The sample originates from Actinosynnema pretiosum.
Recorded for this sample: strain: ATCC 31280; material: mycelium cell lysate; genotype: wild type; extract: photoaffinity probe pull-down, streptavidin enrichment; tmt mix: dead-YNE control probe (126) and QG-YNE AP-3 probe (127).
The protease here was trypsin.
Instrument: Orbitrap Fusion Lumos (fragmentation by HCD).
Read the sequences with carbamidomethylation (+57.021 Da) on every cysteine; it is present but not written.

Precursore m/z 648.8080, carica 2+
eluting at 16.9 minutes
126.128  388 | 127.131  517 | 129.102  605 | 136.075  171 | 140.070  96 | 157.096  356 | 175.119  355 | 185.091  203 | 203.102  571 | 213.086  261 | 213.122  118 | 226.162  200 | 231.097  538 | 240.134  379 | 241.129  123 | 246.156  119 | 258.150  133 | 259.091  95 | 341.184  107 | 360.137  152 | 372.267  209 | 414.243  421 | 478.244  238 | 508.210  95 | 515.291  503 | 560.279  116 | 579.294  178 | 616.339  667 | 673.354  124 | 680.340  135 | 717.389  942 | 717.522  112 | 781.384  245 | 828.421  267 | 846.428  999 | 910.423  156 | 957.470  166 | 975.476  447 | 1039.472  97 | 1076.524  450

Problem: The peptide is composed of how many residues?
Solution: 12 residues in total.

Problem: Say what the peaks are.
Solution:
y(1)	175.119
y(4)	478.244
y(5)	579.294
y(6)	680.340
y(7)	781.384
y(8)	910.423
y(9)	1039.472
b(2)	157.096
b(3)	258.150
b(10)	975.476
y(4)-CH4SO	414.243
y(5)-CH4SO	515.291
y(6)-CH4SO	616.339
y(7)-CH4SO	717.389
y(8)-CH4SO	846.428
y(10)-CH4SO	1076.524
b(3)-H2O	240.134
b(10)-H2O	957.470
a(2)	129.102
TEE internal	360.137

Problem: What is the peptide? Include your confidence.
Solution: GVTEETTTGVM[Oxidation]R
Assignment confidence: 0.99
Could also be: none in contention

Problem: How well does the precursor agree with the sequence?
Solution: From the calculated m/z, 648.8086, an error of -1.0 ppm follows.

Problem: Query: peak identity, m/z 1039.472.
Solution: The identity of the m/z 1039.472 peak is y(9): the last 9 residues (EETTTGVMR), charge 1+.

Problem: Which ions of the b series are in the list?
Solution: b2, b3 and b10.